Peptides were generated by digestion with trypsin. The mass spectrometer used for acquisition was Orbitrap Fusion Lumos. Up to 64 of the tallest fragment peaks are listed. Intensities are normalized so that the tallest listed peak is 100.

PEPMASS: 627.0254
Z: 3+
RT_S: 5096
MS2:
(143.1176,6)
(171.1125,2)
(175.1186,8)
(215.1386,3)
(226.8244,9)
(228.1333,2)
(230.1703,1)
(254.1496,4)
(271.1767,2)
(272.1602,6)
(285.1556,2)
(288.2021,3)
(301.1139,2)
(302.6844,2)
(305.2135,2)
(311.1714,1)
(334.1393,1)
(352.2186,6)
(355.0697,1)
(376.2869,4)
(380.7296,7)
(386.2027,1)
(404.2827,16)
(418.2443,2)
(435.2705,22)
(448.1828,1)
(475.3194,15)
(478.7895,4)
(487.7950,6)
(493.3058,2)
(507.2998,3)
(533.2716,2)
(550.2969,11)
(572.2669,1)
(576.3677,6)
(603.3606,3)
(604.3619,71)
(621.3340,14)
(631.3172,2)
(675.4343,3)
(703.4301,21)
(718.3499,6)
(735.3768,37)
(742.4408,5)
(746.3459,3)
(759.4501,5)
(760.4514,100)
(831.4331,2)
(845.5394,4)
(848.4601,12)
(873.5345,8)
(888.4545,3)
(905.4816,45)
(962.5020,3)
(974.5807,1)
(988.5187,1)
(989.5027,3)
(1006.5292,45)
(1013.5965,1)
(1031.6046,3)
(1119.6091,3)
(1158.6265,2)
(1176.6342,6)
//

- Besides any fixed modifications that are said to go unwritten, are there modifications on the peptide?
  Yes. Modification list: a TMTpro tag on the N-terminus.

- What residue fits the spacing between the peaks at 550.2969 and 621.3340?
  The spacing comes out at 71.0371. That corresponds to alanine (A), residue mass 71.0371.

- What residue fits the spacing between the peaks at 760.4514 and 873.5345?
  The gap equals 113.0831 and corresponds to leucine or isoleucine (L/I), which has a residue mass of 113.0841.

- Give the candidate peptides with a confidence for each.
  [+304.2071]-VAEVGITGLNADFLR - 99%

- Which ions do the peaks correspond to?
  [(175.1186, "y1"), (288.2021, "y2"), (435.2705, "y3"), (550.2969, "y4"), (621.3340, "y5"), (311.1714, "y5++"), (735.3768, "y6"), (848.4601, "y7"), (905.4816, "y8"), (1006.5292, "y9"), (1119.6091, "y10"), (1176.6342, "y11"), (404.2827, "b1"), (475.3194, "b2"), (604.3619, "b3"), (703.4301, "b4"), (760.4514, "b5"), (873.5345, "b6"), (974.5807, "b7"), (1031.6046, "b8"), (271.1767, "y2-NH3"), (418.2443, "y3-NH3"), (533.2716, "y4-NH3"), (718.3499, "y6-NH3"), (831.4331, "y7-NH3"), (888.4545, "y8-NH3"), (988.5187, "y9-H2O"), (989.5027, "y9-NH3"), (1158.6265, "y11-H2O"), (742.4408, "b5-H2O"), (1013.5965, "b8-H2O"), (376.2869, "a1"), (576.3677, "a3"), (675.4343, "a4"), (845.5394, "a6"), (143.1176, "int GI-CO"), (171.1125, "int GI"), (215.1386, "int IT"), (228.1333, "int LN"), (254.1496, "int GIT-H2O"), (272.1602, "int GIT"), (285.1556, "int GLN"), (301.1139, "int NAD"), (334.1393, "int ADF"), (386.2027, "int TGLN"), (448.1828, "int NADF"), (305.2135, "tag ion")]

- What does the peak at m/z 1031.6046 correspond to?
  The m/z 1031.6046 peak is b8, meaning the first 8 residues (VAEVGITG), charge 1+.

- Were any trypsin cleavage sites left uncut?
  Missed cleavages: none.